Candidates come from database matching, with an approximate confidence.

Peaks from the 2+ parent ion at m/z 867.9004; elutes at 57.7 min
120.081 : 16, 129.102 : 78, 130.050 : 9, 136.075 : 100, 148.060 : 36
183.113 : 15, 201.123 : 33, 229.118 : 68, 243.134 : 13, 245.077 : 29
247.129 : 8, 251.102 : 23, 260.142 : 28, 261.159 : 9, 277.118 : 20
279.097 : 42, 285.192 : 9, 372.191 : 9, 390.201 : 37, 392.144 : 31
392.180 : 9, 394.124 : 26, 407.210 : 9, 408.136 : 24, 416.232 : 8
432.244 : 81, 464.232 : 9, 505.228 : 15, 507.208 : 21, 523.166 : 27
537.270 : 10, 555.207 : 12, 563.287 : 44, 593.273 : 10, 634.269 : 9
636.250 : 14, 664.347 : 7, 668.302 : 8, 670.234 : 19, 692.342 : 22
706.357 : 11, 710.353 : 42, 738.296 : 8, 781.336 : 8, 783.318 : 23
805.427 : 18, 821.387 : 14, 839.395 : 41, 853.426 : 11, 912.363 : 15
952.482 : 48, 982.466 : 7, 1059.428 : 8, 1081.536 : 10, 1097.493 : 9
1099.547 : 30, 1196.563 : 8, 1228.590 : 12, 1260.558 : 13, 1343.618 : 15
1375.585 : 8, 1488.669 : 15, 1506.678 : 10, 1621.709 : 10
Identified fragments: [(120.081, "Imm-F"), (130.050, "y1-H2O"), (136.075, "Imm-Y"), (148.060, "y1"), (201.123, "a2"), (229.118, "b2"), (243.134, "internal LE"), (245.077, "internal DE"), (247.129, "y2"), (251.102, "internal DY-CO"), (260.142, "internal MK"), (261.159, "internal FL"), (277.118, "internal EF"), (279.097, "internal DY"), (285.192, "internal KGV"), (372.191, "internal EFL-H2O"), (390.201, "internal EFL"), (392.144, "internal DEF"), (392.180, "b3"), (394.124, "internal DYD"), (407.210, "internal FMK"), (408.136, "internal YDE"), (416.232, "internal MKGV"), (432.244, "y4"), (464.232, "internal FMKG"), (505.228, "internal DEFL"), (507.208, "b4"), (523.166, "internal DYDE"), (537.270, "internal FLEF"), (555.207, "internal YDEF"), (563.287, "y5"), (636.250, "b5"), (692.342, "y6-H2O"), (710.353, "y6"), (783.318, "b6"), (821.387, "y7-H2O"), (839.395, "y7"), (952.482, "y8"), (1081.536, "y9-H2O"), (1099.547, "y9"), (1228.590, "y10"), (1343.618, "y11"), (1488.669, "b12"), (1506.678, "y12"), (1621.709, "y13")]
Best match: IDYDEFLEFMKGVE (prob. 99%)
Modifications: none | Calculated monoisotopic mass: 1733.7858 Da | Precursor error: +0.2 ppm | Backbone bonds with an ion: 12 of 13 | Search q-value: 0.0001 | Source protein: Troponin C, slow skeletal and cardiac muscles (TNNC1, P63316) | Location: 148-161 | Taxon: Homo sapiens

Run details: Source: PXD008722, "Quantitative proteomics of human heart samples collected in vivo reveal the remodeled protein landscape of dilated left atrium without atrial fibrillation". Species: Homo sapiens. Digestion: trypsin. Fragmentation by HCD; spectra measured on Q Exactive.